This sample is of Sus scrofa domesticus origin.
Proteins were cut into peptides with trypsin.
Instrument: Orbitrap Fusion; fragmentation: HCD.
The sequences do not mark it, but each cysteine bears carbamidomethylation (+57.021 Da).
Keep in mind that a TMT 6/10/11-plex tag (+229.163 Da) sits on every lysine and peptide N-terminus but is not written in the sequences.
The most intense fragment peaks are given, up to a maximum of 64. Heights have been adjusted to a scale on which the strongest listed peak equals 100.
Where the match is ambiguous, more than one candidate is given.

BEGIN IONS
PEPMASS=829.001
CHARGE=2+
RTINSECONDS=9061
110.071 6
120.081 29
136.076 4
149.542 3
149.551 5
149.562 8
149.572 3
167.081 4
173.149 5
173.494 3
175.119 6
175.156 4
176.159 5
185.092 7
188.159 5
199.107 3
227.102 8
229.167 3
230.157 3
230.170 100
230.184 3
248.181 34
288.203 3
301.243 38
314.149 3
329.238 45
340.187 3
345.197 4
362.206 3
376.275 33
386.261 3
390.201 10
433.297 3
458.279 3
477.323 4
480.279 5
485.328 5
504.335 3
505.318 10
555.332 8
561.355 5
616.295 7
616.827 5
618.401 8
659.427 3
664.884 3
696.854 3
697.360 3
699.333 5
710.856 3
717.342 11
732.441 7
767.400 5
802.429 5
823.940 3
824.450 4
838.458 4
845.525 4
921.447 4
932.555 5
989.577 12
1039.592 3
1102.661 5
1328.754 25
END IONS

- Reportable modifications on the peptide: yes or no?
  None to report.

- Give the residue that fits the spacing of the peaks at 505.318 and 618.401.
  Gap: 113.083 | Match: leucine or isoleucine (L/I) | Residue mass: 113.084

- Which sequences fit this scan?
  VPEIGSLNLEK 99%

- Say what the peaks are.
  230.170 (cleaved tag), 301.243 (a1), 329.238 (b1), 340.187 (internal PEI), 376.275 (y1), 505.318 (y2), 555.332 (b3), 618.401 (y3), 664.884 (y10 2+), 732.441 (y4), 845.525 (y5), 932.555 (y6), 989.577 (y7), 1039.592 (b8), 1102.661 (y8), 1328.754 (y10)